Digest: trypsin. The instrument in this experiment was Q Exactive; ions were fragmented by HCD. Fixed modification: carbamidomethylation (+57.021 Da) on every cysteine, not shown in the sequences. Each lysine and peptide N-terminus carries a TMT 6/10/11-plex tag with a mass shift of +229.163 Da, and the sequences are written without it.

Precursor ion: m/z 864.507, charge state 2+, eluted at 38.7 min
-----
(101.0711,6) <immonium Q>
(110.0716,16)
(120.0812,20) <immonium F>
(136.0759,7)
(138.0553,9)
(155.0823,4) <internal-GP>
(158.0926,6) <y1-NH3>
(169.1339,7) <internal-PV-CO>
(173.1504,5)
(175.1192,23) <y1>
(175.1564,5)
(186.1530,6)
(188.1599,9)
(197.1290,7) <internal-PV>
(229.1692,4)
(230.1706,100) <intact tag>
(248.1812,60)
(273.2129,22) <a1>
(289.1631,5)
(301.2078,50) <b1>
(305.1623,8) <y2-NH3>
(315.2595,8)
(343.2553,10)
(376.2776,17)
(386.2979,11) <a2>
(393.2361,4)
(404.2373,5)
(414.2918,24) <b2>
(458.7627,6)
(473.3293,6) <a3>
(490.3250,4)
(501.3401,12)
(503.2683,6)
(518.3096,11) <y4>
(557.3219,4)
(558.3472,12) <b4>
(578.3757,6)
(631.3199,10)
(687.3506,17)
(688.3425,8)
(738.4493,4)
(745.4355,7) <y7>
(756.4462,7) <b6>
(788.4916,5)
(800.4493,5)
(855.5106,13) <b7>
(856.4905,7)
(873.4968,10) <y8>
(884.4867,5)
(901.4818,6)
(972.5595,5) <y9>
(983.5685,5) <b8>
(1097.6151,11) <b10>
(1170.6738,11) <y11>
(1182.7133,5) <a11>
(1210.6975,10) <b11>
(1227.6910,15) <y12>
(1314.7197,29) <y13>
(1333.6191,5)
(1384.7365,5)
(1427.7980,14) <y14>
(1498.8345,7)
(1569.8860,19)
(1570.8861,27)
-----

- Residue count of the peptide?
  Number of residues: 15.

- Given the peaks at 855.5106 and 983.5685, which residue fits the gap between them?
  Gap of 128.0579 observed, consistent with residue mass 128.0586 for glutamine (Q).

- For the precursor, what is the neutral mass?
  It is 1726.999 Da, since (m/z − 1.00728) × 2 gives that value.

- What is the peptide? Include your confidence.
  AISGPTVQGGLPVFR, 0.99

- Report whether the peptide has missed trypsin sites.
  No, none.

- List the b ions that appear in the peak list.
  b1, b2, b4, b6, b7, b8, b10 and b11.

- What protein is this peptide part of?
  Phospholipase B-like 1 (PLBD1, Q6P4A8), residues 507 to 521.